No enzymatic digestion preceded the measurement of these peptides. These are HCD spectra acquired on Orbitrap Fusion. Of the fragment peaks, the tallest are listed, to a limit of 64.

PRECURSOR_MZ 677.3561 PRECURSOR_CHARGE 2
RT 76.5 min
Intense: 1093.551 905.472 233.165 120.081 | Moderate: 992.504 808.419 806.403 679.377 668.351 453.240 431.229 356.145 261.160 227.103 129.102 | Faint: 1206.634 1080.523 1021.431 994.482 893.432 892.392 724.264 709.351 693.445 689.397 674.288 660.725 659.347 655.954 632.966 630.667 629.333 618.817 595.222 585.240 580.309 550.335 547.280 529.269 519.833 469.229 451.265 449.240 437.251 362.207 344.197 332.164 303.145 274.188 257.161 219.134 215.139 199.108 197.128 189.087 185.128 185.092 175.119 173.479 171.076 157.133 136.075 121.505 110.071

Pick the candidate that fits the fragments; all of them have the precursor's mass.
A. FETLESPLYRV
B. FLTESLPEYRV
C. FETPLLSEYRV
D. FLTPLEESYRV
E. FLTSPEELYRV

E = FLTSPEELYRV. Ion types: b and y; matched: 6 for A, 10 for B, 5 for C, 10 for D and 16 for E.

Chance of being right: 0.99
Identified fragments: Imm-F (120.081), Imm-Y (136.075), int. TS-H2O (171.076), int. SP (185.092), int. TS (189.087), int. LT-H2O (197.128), int. PE-CO (199.108), int. LT (215.139), int. PE (227.103), a2 (233.165), y2-NH3 (257.161), b2 (261.160), y2 (274.188), b3-H2O (344.197), int. PEE (356.145), b3 (362.207), b4-H2O (431.229), y3 (437.251), b4 (449.240), y7 2+ (453.240), int. PEEL (469.229), y9 2+ (547.280), y4 (550.335), b10 2+ (618.817), p-H2O 2+ (668.351), y5 (679.377), y6 (808.419), y7 (905.472), y8 (992.504), b9 (1080.523), y9 (1093.551), y10 (1206.634)